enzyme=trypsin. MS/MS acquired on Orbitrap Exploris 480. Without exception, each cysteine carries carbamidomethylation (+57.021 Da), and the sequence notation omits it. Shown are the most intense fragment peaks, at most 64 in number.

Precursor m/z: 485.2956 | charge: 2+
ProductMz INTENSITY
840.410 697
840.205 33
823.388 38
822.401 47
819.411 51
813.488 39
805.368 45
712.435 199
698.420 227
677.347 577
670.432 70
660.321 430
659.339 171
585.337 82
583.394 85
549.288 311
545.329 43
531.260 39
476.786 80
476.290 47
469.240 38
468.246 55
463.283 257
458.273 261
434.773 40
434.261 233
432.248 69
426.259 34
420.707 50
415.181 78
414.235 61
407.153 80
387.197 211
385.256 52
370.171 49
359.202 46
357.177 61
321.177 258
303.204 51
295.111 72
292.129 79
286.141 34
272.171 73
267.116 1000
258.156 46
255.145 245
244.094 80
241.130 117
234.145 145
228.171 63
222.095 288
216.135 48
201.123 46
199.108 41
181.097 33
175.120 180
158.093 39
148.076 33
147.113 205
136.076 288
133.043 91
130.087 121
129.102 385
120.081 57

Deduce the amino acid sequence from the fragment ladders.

The precursor is at m/z 485.2956, its charge is 2+, and its neutral mass is 968.577 Da.

y series read C-terminus first; origin at water plus a proton (19.018):
y1 175.120: +156.102 = R
y2 272.171: +97.051 = P
y3 385.256: +113.085 = L/I
y5 583.394: +198.138 = perhaps V + V
y6 712.435: +129.041 = E
Remaining mass between the last y ion and MH+: 257.15 = a gap that fits E + K, or R + T (order open)

b series, read from the N-terminus, starting from a proton (1.007):
b2 258.156: +257.149 = a gap that fits E + K, or R + T (order open)
b3 387.197: +129.041 = E
b5 585.337: +198.140 = perhaps V + V
b6 698.420: +113.083 = L/I
The gap from the last b ion to the whole peptide (MH+, less water) is 253.15, which corresponds to a gap that fits P + R (order open)

These singly charged ions give only part of the sequence: (257.149 Da)E(198.140 Da)LPR. L = Leu or Ile.

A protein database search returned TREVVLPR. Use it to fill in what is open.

257.149: TR, 257.149 by calculation
198.140: VV, 198.137 by calculation
Its calculated mass is 968.577 Da, and the precursor gives 968.577.

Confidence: 99%
Assignments: 175.120 -> y1, 272.171 -> y2, 385.256 -> y3, 583.394 -> y5, 712.435 -> y6, 434.773 -> y7 2+, 258.156 -> b2, 387.197 -> b3, 585.337 -> b5, 698.420 -> b6, 158.093 -> y1-NH3, 255.145 -> y2-NH3, 426.259 -> y7-NH3 2+, 241.130 -> b2-NH3, 370.171 -> b3-NH3, 469.240 -> b4-NH3, 359.202 -> a3, 476.290 -> precursor-H2O 2+, 476.786 -> precursor-NH3 2+
Apparently also in the isolation window: MYQDLSSK (2+, m/z 486.23): 147.113 -> y1, 234.145 -> y2, 295.111 -> b2, 321.177 -> y3, 434.261 -> y4, 549.288 -> y5, 677.347 -> y6, 840.410 -> y7